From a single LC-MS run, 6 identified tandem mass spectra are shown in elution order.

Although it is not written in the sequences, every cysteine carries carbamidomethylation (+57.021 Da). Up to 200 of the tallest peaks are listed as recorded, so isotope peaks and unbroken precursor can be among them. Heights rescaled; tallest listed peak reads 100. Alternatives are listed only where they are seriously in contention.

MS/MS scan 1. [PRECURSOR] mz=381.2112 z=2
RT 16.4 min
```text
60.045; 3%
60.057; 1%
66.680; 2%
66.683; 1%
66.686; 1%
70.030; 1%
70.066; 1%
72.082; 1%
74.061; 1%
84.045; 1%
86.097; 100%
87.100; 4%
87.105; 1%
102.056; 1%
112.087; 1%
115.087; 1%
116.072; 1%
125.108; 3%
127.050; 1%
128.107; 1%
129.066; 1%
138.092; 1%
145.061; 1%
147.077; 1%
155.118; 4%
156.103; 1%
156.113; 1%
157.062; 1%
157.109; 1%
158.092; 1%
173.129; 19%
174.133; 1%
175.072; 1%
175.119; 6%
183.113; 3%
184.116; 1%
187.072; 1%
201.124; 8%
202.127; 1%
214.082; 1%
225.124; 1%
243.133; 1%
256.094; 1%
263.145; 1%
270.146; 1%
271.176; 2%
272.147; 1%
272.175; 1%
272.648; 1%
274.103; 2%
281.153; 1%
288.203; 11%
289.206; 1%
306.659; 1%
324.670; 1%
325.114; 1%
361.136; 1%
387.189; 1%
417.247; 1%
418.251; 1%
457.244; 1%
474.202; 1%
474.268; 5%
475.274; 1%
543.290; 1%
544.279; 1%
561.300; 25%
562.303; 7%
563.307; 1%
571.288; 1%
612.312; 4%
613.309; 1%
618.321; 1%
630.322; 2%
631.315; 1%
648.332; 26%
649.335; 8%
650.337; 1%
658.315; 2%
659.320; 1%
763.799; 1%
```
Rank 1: LSSGELR 0.99
Modifications: none
Chemical formula: C31H56N10O12
Order not fixed by the main ion series: none
Interpreted peaks:
imm(S) 60.045
imm(E-H2O) 84.045
imm(L/I) 86.097
imm(L/I) isotope 87.100
imm(E) 102.056
imm(R-NH3) 112.087
int. SG-H2O 127.050
int. SG 145.061
int. SS-CO 147.077
int. SS-H2O 157.062
y1-H2O 157.109
y1-NH3 158.092
a2 173.129
a2 isotope 174.133
int. SS 175.072
y1 175.119
b2-H2O 183.113
b2-H2O isotope 184.116
int. GE 187.072
b2 201.124
b2 isotope 202.127
int. EL-H2O 225.124
int. EL 243.133
int. SGE-H2O 256.094
b3-H2O 270.146
y2-NH3 271.176
y5-H2O^2 272.147
y5-H2O^2 isotope 272.648
int. SGE 274.103
y5^2 281.153
y2 288.203
y2 isotope 289.206
y6^2 324.670
int. SSGE 361.136
int. SGEL 387.189
y3 417.247
y3 isotope 418.251
y4-NH3 457.244
y4 474.268
y4 isotope 475.274
y5-H2O 543.290
y5-NH3 544.279
y5 561.300
y5 isotope 562.303
y5 2nd isotope 563.307
y6-H2O 630.322
y6 648.332
y6 isotope 649.335
y6 2nd isotope 650.337

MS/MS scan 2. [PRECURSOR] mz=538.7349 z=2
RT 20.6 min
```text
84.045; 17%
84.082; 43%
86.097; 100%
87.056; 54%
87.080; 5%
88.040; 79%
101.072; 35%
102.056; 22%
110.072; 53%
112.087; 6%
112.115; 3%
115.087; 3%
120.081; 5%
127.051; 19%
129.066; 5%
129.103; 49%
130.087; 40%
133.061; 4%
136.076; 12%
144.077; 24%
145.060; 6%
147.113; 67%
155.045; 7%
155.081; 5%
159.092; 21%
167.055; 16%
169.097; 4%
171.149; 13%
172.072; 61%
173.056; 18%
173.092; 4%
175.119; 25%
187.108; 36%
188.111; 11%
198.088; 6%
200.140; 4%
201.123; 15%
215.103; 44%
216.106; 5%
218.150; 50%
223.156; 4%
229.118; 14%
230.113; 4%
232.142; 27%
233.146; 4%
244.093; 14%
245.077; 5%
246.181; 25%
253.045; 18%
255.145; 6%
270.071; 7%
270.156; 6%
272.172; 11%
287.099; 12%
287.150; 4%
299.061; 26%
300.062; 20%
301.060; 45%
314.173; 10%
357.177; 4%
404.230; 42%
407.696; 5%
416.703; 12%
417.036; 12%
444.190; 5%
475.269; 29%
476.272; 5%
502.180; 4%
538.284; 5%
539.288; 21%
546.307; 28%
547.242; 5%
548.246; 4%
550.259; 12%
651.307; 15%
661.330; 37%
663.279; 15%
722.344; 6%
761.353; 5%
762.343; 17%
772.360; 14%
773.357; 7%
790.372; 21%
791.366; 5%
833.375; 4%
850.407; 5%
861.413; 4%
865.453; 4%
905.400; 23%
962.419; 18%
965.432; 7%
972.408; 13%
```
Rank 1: NGDEDAAWAK 0.99
Modifications: none
Chemical formula: C45H65N13O18
Order not fixed by the main ion series: none
Interpreted peaks:
imm(E-H2O) 84.045
imm(K-NH3) 84.082
a1 87.056
imm(D) 88.040
imm(E) 102.056
y1-H2O 129.103
y1-NH3 130.087
a2 144.077
y1 147.113
b2-NH3 155.045
imm(W) 159.092
b2 172.072
y2-H2O 200.140
y2-NH3 201.123
y2 218.150
b3-NH3 270.071
b3 287.099
y3 404.230
int. DAAW 444.190
y4 475.269
y4 isotope 476.272
y5 546.307
y6 661.330
y7-H2O 772.360
y7-H2O isotope 773.357
y7 790.372
y8 905.400
y9 962.419

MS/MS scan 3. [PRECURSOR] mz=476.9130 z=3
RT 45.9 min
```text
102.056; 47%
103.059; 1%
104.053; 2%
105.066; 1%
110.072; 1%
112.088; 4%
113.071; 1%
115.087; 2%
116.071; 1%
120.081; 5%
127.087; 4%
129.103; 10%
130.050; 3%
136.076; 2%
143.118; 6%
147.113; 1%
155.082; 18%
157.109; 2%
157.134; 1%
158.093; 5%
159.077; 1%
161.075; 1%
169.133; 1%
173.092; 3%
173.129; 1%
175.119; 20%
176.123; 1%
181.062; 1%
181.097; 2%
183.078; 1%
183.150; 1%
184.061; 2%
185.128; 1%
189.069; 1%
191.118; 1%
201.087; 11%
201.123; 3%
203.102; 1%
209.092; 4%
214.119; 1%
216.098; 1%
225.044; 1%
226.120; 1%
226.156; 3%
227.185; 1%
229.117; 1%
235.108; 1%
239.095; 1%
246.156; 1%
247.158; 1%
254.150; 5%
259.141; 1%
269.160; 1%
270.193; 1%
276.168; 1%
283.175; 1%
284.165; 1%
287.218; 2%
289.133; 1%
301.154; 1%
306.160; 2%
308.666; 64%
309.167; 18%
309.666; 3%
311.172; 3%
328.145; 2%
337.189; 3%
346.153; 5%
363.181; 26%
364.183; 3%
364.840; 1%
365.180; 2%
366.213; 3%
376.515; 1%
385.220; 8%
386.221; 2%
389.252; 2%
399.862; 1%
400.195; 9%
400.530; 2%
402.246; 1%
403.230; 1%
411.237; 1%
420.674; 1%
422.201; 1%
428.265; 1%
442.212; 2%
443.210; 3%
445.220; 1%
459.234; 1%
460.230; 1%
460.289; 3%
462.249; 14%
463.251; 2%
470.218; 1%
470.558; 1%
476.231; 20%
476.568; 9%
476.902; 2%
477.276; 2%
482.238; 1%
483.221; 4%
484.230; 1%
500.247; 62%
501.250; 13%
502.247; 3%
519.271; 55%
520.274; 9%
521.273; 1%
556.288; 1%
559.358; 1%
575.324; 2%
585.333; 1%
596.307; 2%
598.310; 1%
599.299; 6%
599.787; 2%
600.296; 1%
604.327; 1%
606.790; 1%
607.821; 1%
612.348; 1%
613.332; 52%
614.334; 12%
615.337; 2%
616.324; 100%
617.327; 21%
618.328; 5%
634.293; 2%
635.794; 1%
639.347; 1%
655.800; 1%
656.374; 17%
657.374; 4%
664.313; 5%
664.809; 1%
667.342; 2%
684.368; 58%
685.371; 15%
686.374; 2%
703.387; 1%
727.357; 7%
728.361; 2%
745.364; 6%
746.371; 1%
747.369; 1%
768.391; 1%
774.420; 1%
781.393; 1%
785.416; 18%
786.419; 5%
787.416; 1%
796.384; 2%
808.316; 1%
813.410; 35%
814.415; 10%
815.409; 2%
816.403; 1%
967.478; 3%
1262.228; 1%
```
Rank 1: RLDDLAEPGVGMR 0.99
Modifications: none
Chemical formula: C59H101N19O20S
Order not fixed by the main ion series: R1-L2
Interpreted peaks:
imm(E) 102.056
imm(E) isotope 103.059
imm(M) 104.053
imm(R-NH3) 112.088
b2-NH3^2 127.087
int. PG 155.082
y1-H2O 157.109
int. LA-CO 157.134
y1-NH3 158.093
int. GM-CO 161.075
int. AE-CO 173.092
y1 175.119
y1 isotope 176.123
int. AE-H2O 183.078
int. LA 185.128
int. GM 189.069
int. AE 201.087
int. LD-CO 201.123
int. GVG 214.119
int. LD 229.117
int. PGV 254.150
b2 270.193
y2-NH3 289.133
y2 306.160
y6^2 308.666
y6^2 isotope 309.167
y6^2 2nd isotope 309.666
int. PGVG 311.172
y3-NH3 346.153
y3 363.181
y3 isotope 364.183
b3 385.220
b3 isotope 386.221
y8-NH3^2 400.195
int. PGVGM 442.212
y4-NH3 445.220
y4 462.249
y4 isotope 463.251
b4-H2O 482.238
b4-NH3 483.221
b4 500.247
b4 isotope 501.250
y5-NH3 502.247
y5 519.271
y5 isotope 520.274
y5 2nd isotope 521.273
a5 585.333
b5-NH3 596.307
y6-NH3 599.299
b5 613.332
b5 isotope 614.334
b5 2nd isotope 615.337
y6 616.324
y6 isotope 617.327
y6 2nd isotope 618.328
a6 656.374
a6 isotope 657.374
b6-NH3 667.342
b6 684.368
b6 isotope 685.371
b6 2nd isotope 686.374
y7-H2O 727.357
y7-H2O isotope 728.361
y7 745.364
y7 isotope 746.371
y7 2nd isotope 747.369
a7 785.416
a7 isotope 786.419
a7 2nd isotope 787.416
b7-NH3 796.384
b7 813.410
b7 isotope 814.415
b9 967.478

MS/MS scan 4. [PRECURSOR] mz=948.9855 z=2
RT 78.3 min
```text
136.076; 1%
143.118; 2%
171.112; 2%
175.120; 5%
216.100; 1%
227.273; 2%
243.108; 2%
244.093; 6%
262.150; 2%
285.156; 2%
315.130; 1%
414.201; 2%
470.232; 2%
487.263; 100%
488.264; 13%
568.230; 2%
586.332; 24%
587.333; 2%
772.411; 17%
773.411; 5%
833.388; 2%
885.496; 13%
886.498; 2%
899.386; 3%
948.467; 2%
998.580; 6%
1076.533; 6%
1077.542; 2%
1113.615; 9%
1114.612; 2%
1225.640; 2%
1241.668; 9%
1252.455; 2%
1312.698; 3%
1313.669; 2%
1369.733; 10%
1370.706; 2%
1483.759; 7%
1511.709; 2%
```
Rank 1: VANENGAQDILWVPGASR 0.99
Modifications: none
Chemical formula: C82H129N25O27
Order not fixed by the main ion series: V1-A2, P14-A16
Interpreted peaks:
a2 143.118
b2 171.112
y1 175.120
int. GAS 216.100
int. NGA 243.108
int. NE 244.093
y2 262.150
b3 285.156
int. ANE 315.130
b4 414.201
y5-NH3 470.232
y5 487.263
y5 isotope 488.264
b6-NH3 568.230
y6 586.332
y6 isotope 587.333
y7 772.411
y7 isotope 773.411
y8 885.496
y8 isotope 886.498
b9 899.386
y9 998.580
y10 1113.615
y10 isotope 1114.612
y11 1241.668
y12 1312.698
y13 1369.733
y14 1483.759

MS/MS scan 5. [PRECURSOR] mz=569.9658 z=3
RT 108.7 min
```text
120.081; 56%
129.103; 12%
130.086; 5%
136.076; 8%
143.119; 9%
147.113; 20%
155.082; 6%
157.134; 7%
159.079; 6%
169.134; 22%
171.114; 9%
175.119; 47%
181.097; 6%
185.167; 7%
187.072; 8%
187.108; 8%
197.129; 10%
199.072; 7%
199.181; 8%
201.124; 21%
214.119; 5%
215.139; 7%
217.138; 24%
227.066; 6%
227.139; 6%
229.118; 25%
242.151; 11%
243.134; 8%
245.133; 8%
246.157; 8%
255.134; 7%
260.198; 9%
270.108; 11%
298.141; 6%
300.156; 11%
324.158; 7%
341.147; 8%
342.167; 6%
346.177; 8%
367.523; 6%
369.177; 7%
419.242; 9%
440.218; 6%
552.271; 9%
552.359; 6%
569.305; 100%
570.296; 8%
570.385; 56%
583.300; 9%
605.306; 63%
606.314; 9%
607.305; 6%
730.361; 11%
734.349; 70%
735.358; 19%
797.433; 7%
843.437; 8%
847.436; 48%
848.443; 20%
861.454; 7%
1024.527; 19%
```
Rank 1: IMGTPTFIIEGEMLR 0.90
Modifications: none
Chemical formula: C76H126N18O22S2
Order not fixed by the main ion series: I1-M2, G3-I8, G11-E12, M13-L14
Interpreted peaks:
imm(F) 120.081
y1 175.119
int. EG 187.072
int. IE-CO 215.139
a2 217.138
int. IE 243.134
b2 245.133
int. TPT 300.156
int. PTF 346.177
y3 419.242
b6-H2O 583.300
y5 605.306
y5 isotope 606.314
b7-H2O 730.361
y6 734.349
y6 isotope 735.358
b8-H2O 843.437
y7 847.436
y7 isotope 848.443
b8 861.454

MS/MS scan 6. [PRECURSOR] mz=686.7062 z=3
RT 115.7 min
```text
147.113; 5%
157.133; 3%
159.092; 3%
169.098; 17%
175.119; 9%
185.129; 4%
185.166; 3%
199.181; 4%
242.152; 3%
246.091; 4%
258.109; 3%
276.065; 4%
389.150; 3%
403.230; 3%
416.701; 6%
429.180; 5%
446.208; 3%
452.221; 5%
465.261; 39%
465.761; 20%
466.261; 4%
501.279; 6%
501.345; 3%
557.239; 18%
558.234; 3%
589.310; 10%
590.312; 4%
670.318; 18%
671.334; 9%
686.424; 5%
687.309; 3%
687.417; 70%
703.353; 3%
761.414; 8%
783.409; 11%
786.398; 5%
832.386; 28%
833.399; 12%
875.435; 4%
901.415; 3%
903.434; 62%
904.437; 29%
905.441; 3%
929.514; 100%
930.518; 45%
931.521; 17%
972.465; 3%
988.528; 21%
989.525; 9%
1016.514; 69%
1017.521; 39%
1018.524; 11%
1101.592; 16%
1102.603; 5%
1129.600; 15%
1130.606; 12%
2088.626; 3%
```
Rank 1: RFGLDGGEALIPAMEQIIK 0.99
Modifications: none
Chemical formula: C92H152N24O27S
Order not fixed by the main ion series: R1-D5, P12-E15, Q16-I18
Interpreted peaks:
y1 147.113
int. AL-CO 157.133
int. PA 169.098
int. AL 185.129
int. QI 242.152
int. EQ 258.109
int. MEQ 389.150
b8^2 416.701
int. PAME 429.180
b9^2 452.221
y8^2 465.261
y8^2 isotope 465.761
y8^2 2nd isotope 466.261
y4 501.345
int. PAMEQ 557.239
b5 589.310
b5 isotope 590.312
b7 703.353
a9 875.435
b9 903.434
b9 isotope 904.437
b9 2nd isotope 905.441
y8 929.514
y8 isotope 930.518
y8 2nd isotope 931.521
a10 988.528
a10 isotope 989.525
b10 1016.514
b10 isotope 1017.521
b10 2nd isotope 1018.524
b11 1129.600
b11 isotope 1130.606

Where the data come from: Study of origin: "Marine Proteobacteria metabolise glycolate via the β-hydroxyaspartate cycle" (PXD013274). The sample is from Paracoccus denitrificans PD1222. The sample: strain: PD1222; material: cells; time: mid-exponential phase; extract: SDS lysate, tryptic peptides (SP3). The digestion used trypsin. For these measurements the instrument was Q Exactive.